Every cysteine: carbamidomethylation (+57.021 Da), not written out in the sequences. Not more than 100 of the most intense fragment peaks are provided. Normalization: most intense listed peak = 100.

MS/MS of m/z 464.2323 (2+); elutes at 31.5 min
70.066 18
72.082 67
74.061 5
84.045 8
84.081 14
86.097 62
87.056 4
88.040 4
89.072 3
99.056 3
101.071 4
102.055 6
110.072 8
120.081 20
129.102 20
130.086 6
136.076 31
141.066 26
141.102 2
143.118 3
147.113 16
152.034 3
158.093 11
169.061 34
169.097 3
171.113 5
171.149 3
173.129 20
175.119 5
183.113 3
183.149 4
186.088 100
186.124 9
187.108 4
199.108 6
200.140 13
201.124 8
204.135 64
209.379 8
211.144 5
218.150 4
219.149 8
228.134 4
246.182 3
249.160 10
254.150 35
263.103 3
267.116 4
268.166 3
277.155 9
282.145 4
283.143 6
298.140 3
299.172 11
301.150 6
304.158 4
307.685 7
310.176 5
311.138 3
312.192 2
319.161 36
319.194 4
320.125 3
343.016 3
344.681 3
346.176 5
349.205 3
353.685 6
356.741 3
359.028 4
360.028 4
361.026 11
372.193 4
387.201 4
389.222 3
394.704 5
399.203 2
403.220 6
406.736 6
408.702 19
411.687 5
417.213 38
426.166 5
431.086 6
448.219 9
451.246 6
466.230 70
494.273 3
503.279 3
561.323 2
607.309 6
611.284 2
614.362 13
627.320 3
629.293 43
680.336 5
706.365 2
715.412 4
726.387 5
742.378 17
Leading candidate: ANLYFDGK
Chance of being right: 99%
Precursor error: +0.3 ppm | Backbone bonds with an ion: 6 of 7 | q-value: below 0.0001 | Precursor neutral mass: 926.450 Da
Fragment ions: 84.081 -> immonium K-NH3, 86.097 -> immonium L/I, 87.056 -> immonium N, 88.040 -> immonium D, 120.081 -> immonium F, 129.102 -> y1-H2O, 130.086 -> y1-NH3, 136.076 -> immonium Y, 147.113 -> y1, 158.093 -> a2, 169.061 -> b2-NH3, 186.088 -> b2, 186.124 -> y2-H2O, 187.108 -> y2-NH3, 200.140 -> NL-CO internal, 204.135 -> y2, 228.134 -> NL internal, 249.160 -> LY-CO internal, 263.103 -> FD internal, 277.155 -> LY internal, 282.145 -> b3-NH3, 283.143 -> YF-CO internal, 299.172 -> b3, 301.150 -> y3-H2O, 311.138 -> YF internal, 319.161 -> y3, 320.125 -> FDG internal, 426.166 -> YFD internal, 448.219 -> y4-H2O, 466.230 -> y4, 611.284 -> y5-H2O, 629.293 -> y5, 742.378 -> y6

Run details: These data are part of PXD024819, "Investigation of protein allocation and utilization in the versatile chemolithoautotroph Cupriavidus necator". The sample was prepared from Cupriavidus necator H16. Sample details: strain: H16 (DSM 428); genome: GCA_000009285.2; material: whole cells; setting: chemostat steady state; medium: minimal medium, ammonium limitation (fructose carbon source); dilution rate: 0.20 per hour. Enzymatic digestion was performed using trypsin. Tandem mass spectra were obtained on Q Exactive HF by means of HCD fragmentation.